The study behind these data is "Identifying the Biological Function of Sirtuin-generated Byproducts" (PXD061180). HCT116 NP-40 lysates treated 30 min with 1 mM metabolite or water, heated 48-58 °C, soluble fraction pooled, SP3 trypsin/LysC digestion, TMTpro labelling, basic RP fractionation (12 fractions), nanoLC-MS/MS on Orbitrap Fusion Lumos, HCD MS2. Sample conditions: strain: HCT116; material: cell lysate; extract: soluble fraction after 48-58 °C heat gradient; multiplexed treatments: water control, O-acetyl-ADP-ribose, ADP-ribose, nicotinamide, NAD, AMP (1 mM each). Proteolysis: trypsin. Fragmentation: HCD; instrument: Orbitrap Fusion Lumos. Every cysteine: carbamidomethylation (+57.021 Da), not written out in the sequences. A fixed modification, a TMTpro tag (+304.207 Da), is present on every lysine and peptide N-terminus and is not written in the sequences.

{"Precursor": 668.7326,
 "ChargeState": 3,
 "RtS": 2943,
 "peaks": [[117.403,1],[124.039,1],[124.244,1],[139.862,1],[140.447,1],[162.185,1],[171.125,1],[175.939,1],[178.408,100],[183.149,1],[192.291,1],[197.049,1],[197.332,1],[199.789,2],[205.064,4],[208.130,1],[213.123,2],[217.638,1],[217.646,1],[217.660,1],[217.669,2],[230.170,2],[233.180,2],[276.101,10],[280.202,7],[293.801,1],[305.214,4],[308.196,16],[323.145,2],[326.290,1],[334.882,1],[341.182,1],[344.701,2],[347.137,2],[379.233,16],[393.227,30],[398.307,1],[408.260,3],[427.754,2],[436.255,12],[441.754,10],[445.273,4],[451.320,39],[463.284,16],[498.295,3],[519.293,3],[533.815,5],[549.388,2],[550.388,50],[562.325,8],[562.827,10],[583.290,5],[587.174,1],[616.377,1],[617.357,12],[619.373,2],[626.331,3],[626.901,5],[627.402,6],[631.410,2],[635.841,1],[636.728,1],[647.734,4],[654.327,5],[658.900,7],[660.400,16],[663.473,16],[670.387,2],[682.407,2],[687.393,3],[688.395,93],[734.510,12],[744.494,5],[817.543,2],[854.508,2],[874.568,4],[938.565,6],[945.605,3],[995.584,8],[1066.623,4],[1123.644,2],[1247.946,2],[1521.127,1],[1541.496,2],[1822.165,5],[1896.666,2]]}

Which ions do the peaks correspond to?
688.395	b5
550.388	y2
451.320	y1
308.196	PPL internal
379.233	APPL internal
660.400	a5
463.284	b2
663.473	y3
436.255	PPLAG internal
617.357	b4
734.510	y4
276.101	AGM(+15.99) internal
995.584	b8
658.900	y10^2+
627.402	y10-CH4SO^2+ isotope
938.565	y6
626.901	y10-CH4SO^2+
583.290	PPLAGM(+15.99) internal
305.214	cleaved tag
874.568	y6-CH4SO
205.064	GM(+15.99) internal
1066.623	b9
445.273	b2-H2O
945.605	y7-CH4SO
347.137	AGM(+15.99)A internal
1123.644	b10
670.387	b5-H2O
817.543	y5-CH4SO

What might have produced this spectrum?
GTPGAPPLAGM(+15.99)AIVK
Match confidence: 0.99
Could also be: none found

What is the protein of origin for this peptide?
Transcription intermediary factor 1-beta (TRIM28, Q13263), residues 540 to 554.

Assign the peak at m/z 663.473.
Peak at m/z 663.473, assigned y3: the last 3 residues (IVK), charge 1+.